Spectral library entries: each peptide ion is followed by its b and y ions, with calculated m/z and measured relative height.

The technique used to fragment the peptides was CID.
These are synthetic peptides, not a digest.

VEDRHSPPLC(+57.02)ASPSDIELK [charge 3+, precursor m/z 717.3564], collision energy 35
229.118|204 b2
260.197|982 y2
309.179|133 y5 2+
319.156|422 b5 2+
344.145|372 b3
362.672|297 b6 2+
389.239|505 y3
401.221|851 y7 2+
411.199|1008 b7 2+
459.725|1027 b8 2+
480.256|163 y9 2+
500.246|734 b4
502.324|4426 y4
516.267|3530 b9 2+
560.271|1163 y10 2+
596.282|5479 b10 2+
617.350|1608 y5
631.801|4636 b11 2+
637.305|2383 b5
665.340|3347 y12 2+
675.317|7036 b12 2+
723.843|306 b13 2+
724.337|4285 b6
757.382|2163 y14 2+
767.359|500 b14 2+
801.435|8262 y7
821.390|691 b7
824.873|5479 b15 2+
825.911|1005 y15 2+
881.415|1459 b16 2+
888.467|5752 y8
903.962|792 y16 2+
918.443|1324 b8
945.936|10000 b17 2+
959.504|4617 y9
961.475|2184 y17 2+
1025.997|230 y18 2+
1031.527|1716 b9
1119.535|3291 y10
1191.557|257 b10
1232.619|535 y11
1262.595|373 b11
1329.672|1063 y12
1349.627|358 b12
1426.725|66 y13

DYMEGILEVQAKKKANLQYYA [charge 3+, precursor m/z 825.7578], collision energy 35
253.118|290 y2
279.098|1215 b2
410.138|573 b3
416.182|171 y3
539.181|499 b4
544.240|106 y4
549.801|92 y9 2+
596.202|339 b5
649.367|331 y11 2+
657.324|74 y5
689.340|102 b12 2+
709.286|864 b6
713.396|298 y12 2+
753.387|180 b13 2+
762.930|605 y13 2+
771.367|130 y6
852.953|170 b15 2+
883.994|5352 y15 2+
909.975|116 b16 2+
940.536|1309 y16 2+
951.413|331 b8
966.517|634 b17 2+
969.046|10000 y17 2+
970.499|3354 y8
1030.546|2786 b18 2+
1033.568|9219 y18 2+
1050.481|140 b9
1099.088|8726 y19 2+
1112.078|4563 b19 2+
1178.540|54 b10
1180.620|21 y20 2+
1193.609|263 b20 2+
1226.689|17 y10
1249.577|75 b11
1297.726|36 y11
1377.672|18 b12
1425.785|20 y12
1505.767|19 b13
1524.853|7 y13
1653.896|8 y14

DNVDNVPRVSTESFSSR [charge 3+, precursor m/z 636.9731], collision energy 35
230.077|1299 b2
248.629|30 y4 2+
262.151|161 y2
292.145|49 y5 2+
329.146|906 b3
349.183|508 y3
356.667|104 y6 2+
407.190|147 y7 2+
444.173|412 b4
450.707|110 y8 2+
455.723|216 b8 2+
496.251|945 y4
500.241|50 y9 2+
505.257|496 b9 2+
548.773|476 b10 2+
558.215|360 b5
578.291|411 y10 2+
583.283|1005 y5
599.297|331 b11 2+
626.818|6274 y11 2+
657.284|1586 b6
663.818|484 b12 2+
676.352|1544 y12 2+
707.334|682 b13 2+
712.326|576 y6
733.373|2280 y13 2+
754.337|89 b7
780.868|346 b14 2+
790.887|10000 y14 2+
813.374|837 y7
824.384|548 b15 2+
840.421|6016 y15 2+
867.900|120 b16 2+
897.442|34 y16 2+
900.406|469 y8
910.438|107 b8
999.474|97 y9
1009.506|64 b9
1096.538|73 b10
1197.586|7 b11
1326.628|3 b12

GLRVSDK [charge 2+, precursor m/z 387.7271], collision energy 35
147.113|2299 y1
171.113|322 b2
257.161|638 b5 2+
262.140|403 y2
327.214|610 b3
349.172|818 y3
359.216|10000 y6 2+
426.282|176 b4
448.240|390 y4
513.314|3962 b5
604.341|263 y5
628.341|6699 b6
717.425|546 y6

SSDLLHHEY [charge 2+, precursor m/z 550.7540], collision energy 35
175.071|392 b2
182.081|638 y1
290.098|3967 b3
293.124|3193 y4 2+
311.124|431 y2
327.166|36 b6 2+
349.666|320 y5 2+
395.696|1053 b7 2+
403.182|2549 b4
448.183|5811 y3
460.217|10000 b8 2+
463.722|5513 y7 2+
507.238|2793 y8 2+
516.266|1403 b5
585.242|7642 y4
653.325|2588 b6
698.326|5718 y5
790.384|4106 b7
811.410|2595 y6
919.427|962 b8
926.437|2246 y7
1013.469|127 y8

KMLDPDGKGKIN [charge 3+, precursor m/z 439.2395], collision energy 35
133.061|133 y1
187.117|11 b3 2+
216.134|6 y4 2+
246.145|85 y2
260.143|38 b2
280.182|42 y5 2+
293.157|43 b5 2+
308.692|4219 y6 2+
350.670|48 b6 2+
366.206|82 y7 2+
373.227|86 b3
374.240|53 y3
379.181|49 b7 2+
414.732|10000 y8 2+
431.261|531 y4
443.229|20 b8 2+
472.246|403 y9 2+
488.254|4141 b4
528.788|634 y10 2+
535.787|185 b10 2+
559.356|99 y5
585.307|356 b5
592.329|1162 b11 2+
594.308|2954 y11 2+
616.378|282 y6
700.333|1214 b6
731.405|22 y7
757.355|25 b7
828.457|73 y8
885.450|3 b8
942.471|15 b9
943.484|35 y9
1056.568|6 y10

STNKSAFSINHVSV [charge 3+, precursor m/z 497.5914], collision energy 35
189.087|249 b2
205.118|1199 y2
216.116|12 b4 2+
221.126|22 y4 2+
259.632|30 b5 2+
278.148|37 y5 2+
295.151|93 b6 2+
303.130|39 b3
304.187|190 y3
334.690|590 y6 2+
368.685|525 b7 2+
378.206|1431 y7 2+
412.201|989 b8 2+
431.225|310 b4
441.246|271 y4
451.740|803 y8 2+
468.743|542 b9 2+
487.259|47 y9 2+
518.257|85 b5
525.764|147 b10 2+
530.775|40 y10 2+
555.289|2372 y5
589.294|687 b6
594.294|842 b11 2+
594.822|842 y11 2+
643.828|3506 b12 2+
651.844|1797 y12 2+
668.373|898 y6
687.344|10000 b13 2+
702.367|170 y13 2+
736.362|765 b7
755.405|1207 y7
823.394|481 b8
902.473|73 y8
936.479|12 b9
973.510|2 y9
1050.521|4 b10
1060.542|6 y10

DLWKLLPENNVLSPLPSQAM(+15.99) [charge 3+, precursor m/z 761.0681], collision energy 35
229.118|86 b2
237.090|315 y2
272.150|79 b4 2+
365.149|348 y3
385.234|362 b6 2+
415.198|513 b3
452.181|266 y4
498.282|392 b8 2+
543.293|671 b4
549.234|7695 y5
555.303|859 b9 2+
612.325|3354 b10 2+
656.377|1644 b5
661.859|10000 b11 2+
662.318|10000 y6
718.401|6689 b12 2+
769.461|6401 b6
810.443|503 b14 2+
846.403|7407 y8
866.513|630 b7
866.985|2891 b15 2+
915.512|377 b16 2+
934.003|562 y17 2+
959.028|812 b17 2+
959.487|5649 y9
995.556|481 b8
1023.057|905 b18 2+
1058.555|4365 y10
1058.575|4365 b19 2+
1083.585|86 y19 2+
1109.599|413 b9
1172.598|240 y11
1223.642|547 b10
1286.641|66 y12
1322.710|527 b11
1415.683|5 y13
1435.794|281 b12
1512.736|9 y14
1522.826|171 b13
1619.879|7 b14
1732.963|47 b15

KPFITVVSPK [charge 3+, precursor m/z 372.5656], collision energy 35
113.581|2 b2 2+
147.113|416 y1
166.102|123 y3 2+
187.115|433 b3 2+
215.637|2310 y4 2+
226.155|1301 b2
244.166|578 y2
265.171|2983 y5 2+
294.181|4543 b5 2+
315.695|2250 y6 2+
331.198|3210 y3
372.237|14 y7 2+
373.223|8 b3
430.266|10000 y4
436.766|645 b8 2+
445.771|1527 y8 2+
485.292|478 b9 2+
486.307|2220 b4
494.297|215 y9 2+
529.334|3406 y5
587.355|2798 b5
630.382|761 y6
686.424|1941 b6
743.466|25 y7
785.492|37 b7
872.524|2 b8
890.535|3 y8

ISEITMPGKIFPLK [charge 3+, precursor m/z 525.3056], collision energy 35
179.128|1 y3 2+
201.123|934 b2
252.663|3 y4 2+
260.197|10 y2
309.205|18 y5 2+
330.166|324 b3
357.250|102 y3
373.252|10 y6 2+
443.250|282 b4
479.257|33 b9 2+
504.318|153 y4
515.810|558 y9 2+
544.298|108 b5
566.333|1266 y10 2+
609.334|62 b11 2+
617.402|74 y5
622.875|1860 y11 2+
675.338|67 b6
687.397|6797 y12 2+
714.402|41 b13 2+
730.913|10000 y13 2+
745.497|19 y6
772.391|19 b7
802.519|33 y7
829.412|9 b8
899.571|271 y8
957.507|9 b9
1030.612|18 y9
1070.591|6 b10
1131.659|17 y10
1217.660|4 b11
1244.744|1 y11
1314.713|4 b12